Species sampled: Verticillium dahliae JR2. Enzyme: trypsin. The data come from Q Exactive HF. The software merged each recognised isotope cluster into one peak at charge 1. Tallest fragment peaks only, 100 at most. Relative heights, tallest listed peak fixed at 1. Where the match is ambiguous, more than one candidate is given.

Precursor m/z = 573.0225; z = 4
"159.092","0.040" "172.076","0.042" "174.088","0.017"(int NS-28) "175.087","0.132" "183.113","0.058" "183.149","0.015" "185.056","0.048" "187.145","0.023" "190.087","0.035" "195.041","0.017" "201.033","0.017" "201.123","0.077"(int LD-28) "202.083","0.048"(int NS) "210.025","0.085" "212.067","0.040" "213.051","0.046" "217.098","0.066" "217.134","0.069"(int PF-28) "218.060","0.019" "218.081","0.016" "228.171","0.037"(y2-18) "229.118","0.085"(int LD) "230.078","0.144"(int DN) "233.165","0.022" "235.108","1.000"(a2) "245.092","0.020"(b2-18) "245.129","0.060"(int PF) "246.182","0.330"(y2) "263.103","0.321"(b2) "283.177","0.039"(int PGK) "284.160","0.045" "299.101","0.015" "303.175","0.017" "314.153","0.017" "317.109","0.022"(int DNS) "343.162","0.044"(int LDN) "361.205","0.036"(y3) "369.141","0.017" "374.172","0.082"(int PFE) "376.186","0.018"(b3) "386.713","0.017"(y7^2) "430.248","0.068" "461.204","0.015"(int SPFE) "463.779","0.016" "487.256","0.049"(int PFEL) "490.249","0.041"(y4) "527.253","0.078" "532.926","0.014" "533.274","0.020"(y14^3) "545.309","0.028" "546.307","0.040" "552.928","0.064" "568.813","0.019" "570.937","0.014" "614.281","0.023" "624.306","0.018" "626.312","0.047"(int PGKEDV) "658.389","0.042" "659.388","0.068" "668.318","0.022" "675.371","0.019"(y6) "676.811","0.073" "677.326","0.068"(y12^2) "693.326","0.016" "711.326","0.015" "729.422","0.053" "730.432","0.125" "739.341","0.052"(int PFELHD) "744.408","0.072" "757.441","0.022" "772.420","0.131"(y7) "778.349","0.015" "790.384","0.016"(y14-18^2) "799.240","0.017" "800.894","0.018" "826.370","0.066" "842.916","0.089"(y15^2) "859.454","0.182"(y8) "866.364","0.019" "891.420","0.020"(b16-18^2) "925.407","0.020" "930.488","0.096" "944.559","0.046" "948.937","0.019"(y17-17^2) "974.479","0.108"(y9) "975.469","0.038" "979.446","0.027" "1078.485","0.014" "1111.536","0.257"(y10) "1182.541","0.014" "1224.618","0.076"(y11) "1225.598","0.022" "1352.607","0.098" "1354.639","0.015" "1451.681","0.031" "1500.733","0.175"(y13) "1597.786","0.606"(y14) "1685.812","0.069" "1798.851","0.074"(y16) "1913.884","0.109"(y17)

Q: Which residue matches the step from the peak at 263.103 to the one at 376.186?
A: The residue matching the gap of 113.083 is leucine or isoleucine (L/I), residue mass 113.084.

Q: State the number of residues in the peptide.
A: It has 20 residues.

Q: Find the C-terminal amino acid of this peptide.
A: The residue is lysine (K).

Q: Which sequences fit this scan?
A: {"DFLDNSPFELHDSPGKEDVK": "99%"}

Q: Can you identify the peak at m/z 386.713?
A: For m/z 386.713, the assignment is y7^2: the last 7 residues (PGKEDVK), charge 2+.

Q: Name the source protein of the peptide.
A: Mitochondrial acidic protein MAM33 (BJF96_g5772, A0A2J8C1J4), residues 90 to 109.

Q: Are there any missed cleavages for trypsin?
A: The chain stayed uncut after K16, which makes 1.